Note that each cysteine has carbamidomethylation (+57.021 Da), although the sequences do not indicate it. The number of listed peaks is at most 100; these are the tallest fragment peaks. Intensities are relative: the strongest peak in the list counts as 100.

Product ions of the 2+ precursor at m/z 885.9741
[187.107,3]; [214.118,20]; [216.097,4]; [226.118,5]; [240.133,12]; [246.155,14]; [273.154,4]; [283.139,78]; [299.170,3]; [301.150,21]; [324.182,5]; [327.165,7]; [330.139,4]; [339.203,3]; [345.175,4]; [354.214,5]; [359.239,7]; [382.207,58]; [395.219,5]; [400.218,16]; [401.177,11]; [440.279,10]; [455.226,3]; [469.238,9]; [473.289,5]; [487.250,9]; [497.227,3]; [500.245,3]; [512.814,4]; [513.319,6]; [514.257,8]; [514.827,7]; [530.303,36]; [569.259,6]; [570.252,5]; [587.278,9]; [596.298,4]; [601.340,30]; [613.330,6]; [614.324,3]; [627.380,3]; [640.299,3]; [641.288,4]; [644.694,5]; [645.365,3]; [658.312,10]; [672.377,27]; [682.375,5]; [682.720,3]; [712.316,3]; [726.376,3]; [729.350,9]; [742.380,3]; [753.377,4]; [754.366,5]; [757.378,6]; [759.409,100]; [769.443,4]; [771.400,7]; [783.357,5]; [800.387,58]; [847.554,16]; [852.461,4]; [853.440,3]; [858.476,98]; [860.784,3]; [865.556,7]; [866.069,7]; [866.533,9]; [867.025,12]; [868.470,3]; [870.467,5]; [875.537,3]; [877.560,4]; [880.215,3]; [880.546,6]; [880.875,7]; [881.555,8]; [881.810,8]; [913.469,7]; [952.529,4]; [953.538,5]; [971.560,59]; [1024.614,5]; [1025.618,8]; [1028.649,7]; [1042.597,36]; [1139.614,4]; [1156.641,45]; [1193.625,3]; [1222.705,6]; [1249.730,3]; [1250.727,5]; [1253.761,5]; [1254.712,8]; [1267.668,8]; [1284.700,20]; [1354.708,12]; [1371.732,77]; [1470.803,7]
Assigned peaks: 246.155 -> y2 +AR, 359.239 -> y3 +I, 530.303 -> y5 +GN, 601.340 -> y6 +A, 672.377 -> y7 +A, 759.409 -> y8 +S, 858.476 -> y9 +V, 971.560 -> y10 +I, 1042.597 -> y11 +A, 1156.641 -> y12 +N, 1284.700 -> y13 +Q, 1371.732 -> y14 +S, 1470.803 -> y15 +V, 214.118 -> b2 +[Carbamyl]-VA, 301.150 -> b3 +S, 400.218 -> b4 +V, 487.250 -> b5 +S, 729.350 -> b7 +QN, 800.387 -> b8 +A, 913.469 -> b9 +I, 742.380 -> y8-NH3, 1139.614 -> y12-NH3, 1267.668 -> y13-NH3, 1354.708 -> y14-NH3, 283.139 -> b3-H2O, 382.207 -> b4-H2O, 469.238 -> b5-H2O, 783.357 -> b8-NH3, 273.154 -> a3, 187.107 -> internal-SV, 216.097 -> internal-SQ, 299.170 -> internal-NAI, 330.139 -> internal-SQN, 345.175 -> internal-ASVS, 401.177 -> internal-SQNA
ID: [Carbamyl]-VASVSQNAIVSAAGNIAR
Est. probability: 0.99
Error: -2.7 ppm
Protein's organism: Homo sapiens
Stretches of unproven order: V1-A2, G14-N15, A17-R18

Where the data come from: Organism of origin: Homo sapiens. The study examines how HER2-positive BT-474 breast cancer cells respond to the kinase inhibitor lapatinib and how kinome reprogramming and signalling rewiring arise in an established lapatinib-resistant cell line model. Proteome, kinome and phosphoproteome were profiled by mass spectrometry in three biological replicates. Experimental condition: strain: BT-474; material: cultured breast cancer cells; extract: full proteome, hydrophilic strong anion exchange fractionation; fraction: 1. Enzymatic digestion was performed using trypsin. How were the ions fragmented? By HCD.